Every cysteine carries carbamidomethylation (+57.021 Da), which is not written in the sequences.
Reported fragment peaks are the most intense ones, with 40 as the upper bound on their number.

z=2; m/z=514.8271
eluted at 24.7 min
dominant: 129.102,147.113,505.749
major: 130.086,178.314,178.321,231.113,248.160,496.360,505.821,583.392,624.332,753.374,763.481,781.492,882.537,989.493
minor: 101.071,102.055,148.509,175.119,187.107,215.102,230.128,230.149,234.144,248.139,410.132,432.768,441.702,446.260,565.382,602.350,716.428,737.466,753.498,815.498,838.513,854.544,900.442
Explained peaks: 147.113 [y1], 129.102 [y1-H2O], 781.492 [b7], 583.392 [b5], 248.160 [y2], 505.821 [precursor-H2O(2+)], 882.537 [b8], 763.481 [b7-H2O], 130.086 [y1-NH3], 496.360 [b4], 753.498 [a7], 446.260 [y4], 230.149 [y2-H2O], 854.544 [a8], 565.382 [b5-H2O], 432.768 [b8-H2O(2+)]
Proposed sequence: RLLISPTTK [0.99]
Modifications: none | Formula: C46H85N13O13 | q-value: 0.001 | Observed mass: 1027.640 Da | Order taken from the database: R1-I4, P6-T7

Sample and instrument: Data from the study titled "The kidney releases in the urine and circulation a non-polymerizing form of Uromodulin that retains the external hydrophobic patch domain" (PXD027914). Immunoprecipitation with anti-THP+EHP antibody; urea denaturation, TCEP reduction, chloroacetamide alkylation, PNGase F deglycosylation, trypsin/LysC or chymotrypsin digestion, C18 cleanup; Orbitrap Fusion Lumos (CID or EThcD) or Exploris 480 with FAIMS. Sample conditions: organism: Homo sapiens; method: Orbitrap Fusion Lumos, trypsin digest, EThcD. Cleavage enzyme: trypsin. Fragmentation | HCD.